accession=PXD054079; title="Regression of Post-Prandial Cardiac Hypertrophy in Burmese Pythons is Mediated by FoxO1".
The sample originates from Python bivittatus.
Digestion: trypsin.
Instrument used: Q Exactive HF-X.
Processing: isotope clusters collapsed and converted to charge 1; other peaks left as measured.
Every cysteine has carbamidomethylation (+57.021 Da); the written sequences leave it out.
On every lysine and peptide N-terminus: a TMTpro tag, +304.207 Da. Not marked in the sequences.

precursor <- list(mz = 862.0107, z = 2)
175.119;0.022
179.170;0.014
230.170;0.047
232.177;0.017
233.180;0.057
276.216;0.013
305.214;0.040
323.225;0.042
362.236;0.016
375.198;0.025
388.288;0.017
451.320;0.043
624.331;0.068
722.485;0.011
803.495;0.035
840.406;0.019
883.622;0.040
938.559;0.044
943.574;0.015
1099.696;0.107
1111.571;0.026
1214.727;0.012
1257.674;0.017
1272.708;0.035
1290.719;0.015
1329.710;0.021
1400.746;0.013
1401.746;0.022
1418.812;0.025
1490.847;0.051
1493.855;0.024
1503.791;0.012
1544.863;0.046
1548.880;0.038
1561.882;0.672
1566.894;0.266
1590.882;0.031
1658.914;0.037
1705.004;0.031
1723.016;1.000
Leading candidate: GFDSEKK (confidence 90%)
PTMs: only the fixed ones
Calculated monoisotopic mass: 1722.0134 Da
Precursor mass error: -3.8 ppm
Explained intensity: 45%
Protein: Vitronectin (VTN, A0A9F5J2N4)
Position in protein: 30-36
Organism: Python bivittatus
Order not shown by the fragments: S4-E5
Ions assigned:
175.119;0.022 (?)
179.170;0.014 (?)
230.170;0.047 (?)
232.177;0.017 (?)
233.180;0.057 (?)
276.216;0.013 (?)
305.214;0.040 (tag ion)
323.225;0.042 (?)
362.236;0.016 (b1)
375.198;0.025 (?)
388.288;0.017 (?)
451.320;0.043 (y1)
624.331;0.068 (b3)
722.485;0.011 (?)
803.495;0.035 (?)
840.406;0.019 (b5)
883.622;0.040 (y2)
938.559;0.044 (?)
943.574;0.015 (?)
1099.696;0.107 (y4)
1111.571;0.026 (?)
1214.727;0.012 (y5)
1257.674;0.017 (?)
1272.708;0.035 (b6)
1290.719;0.015 (?)
1329.710;0.021 (?)
1400.746;0.013 (?)
1401.746;0.022 (?)
1418.812;0.025 (?)
1490.847;0.051 (?)
1493.855;0.024 (?)
1503.791;0.012 (?)
1544.863;0.046 (?)
1548.880;0.038 (?)
1561.882;0.672 (?)
1566.894;0.266 (?)
1590.882;0.031 (?)
1658.914;0.037 (?)
1705.004;0.031 (?)
1723.016;1.000 (precursor)